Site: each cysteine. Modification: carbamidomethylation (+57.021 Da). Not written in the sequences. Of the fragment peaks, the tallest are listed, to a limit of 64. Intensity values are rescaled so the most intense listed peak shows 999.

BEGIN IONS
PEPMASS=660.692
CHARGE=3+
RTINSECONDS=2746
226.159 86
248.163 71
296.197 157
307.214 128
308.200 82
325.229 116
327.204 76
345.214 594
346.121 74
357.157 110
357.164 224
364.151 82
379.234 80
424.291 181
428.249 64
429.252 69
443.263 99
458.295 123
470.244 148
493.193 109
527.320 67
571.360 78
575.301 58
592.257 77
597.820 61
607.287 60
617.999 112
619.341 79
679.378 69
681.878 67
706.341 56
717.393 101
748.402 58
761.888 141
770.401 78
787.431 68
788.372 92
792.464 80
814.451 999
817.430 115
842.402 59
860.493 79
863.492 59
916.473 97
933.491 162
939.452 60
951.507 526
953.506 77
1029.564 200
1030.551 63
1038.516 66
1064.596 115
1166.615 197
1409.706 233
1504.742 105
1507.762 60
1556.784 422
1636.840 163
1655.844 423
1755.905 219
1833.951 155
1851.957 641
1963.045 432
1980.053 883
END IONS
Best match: KPVVFTS[+27.9949]EIHPVCLPTK
Conf.: 60%
Also possible: KPVVFT[+27.9949]SEIHPVCLPTK (confidence 30%)
The peaks do not settle the modification site.
Measured neutral mass: 1979.054 Da
Annotation (first sequence):
| m/z | ion |
|---|---|
| 226.159 | b2 |
| 248.163 | y2 |
| 296.197 | internal-PVV |
| 307.214 | b3-H2O |
| 308.200 | b3-NH3 |
| 325.229 | b3 |
| 327.204 | y3-H2O |
| 345.214 | y3 |
| 346.121 | internal-TS[+27.9949]E |
| 357.157 | internal-PVC |
| 364.151 | internal-FTS[+27.9949] |
| 424.291 | b4 |
| 443.263 | internal-PVVF |
| 458.295 | y4 |
| 470.244 | internal-PVCL |
| 493.193 | internal-FTS[+27.9949]E |
| 571.360 | b5 |
| 575.301 | b10-NH3^2 |
| 681.878 | b12^2 |
| 717.393 | y6 |
| 761.888 | b13^2 |
| 770.401 | b7-NH3 |
| 787.431 | b7 |
| 814.451 | y7 |
| 916.473 | b8 |
| 933.491 | y8-H2O |
| 951.507 | y8 |
| 1029.564 | b9 |
| 1064.596 | y9 |
| 1166.615 | b10 |
| 1409.706 | y12 |
| 1504.742 | b13-H2O |
| 1556.784 | y13 |
| 1655.844 | y14 |
| 1833.951 | b16 |
| 1851.957 | y16 |
| 1980.053 | precursor |

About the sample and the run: Cleaved with trypsin. Measured on timsTOF Pro.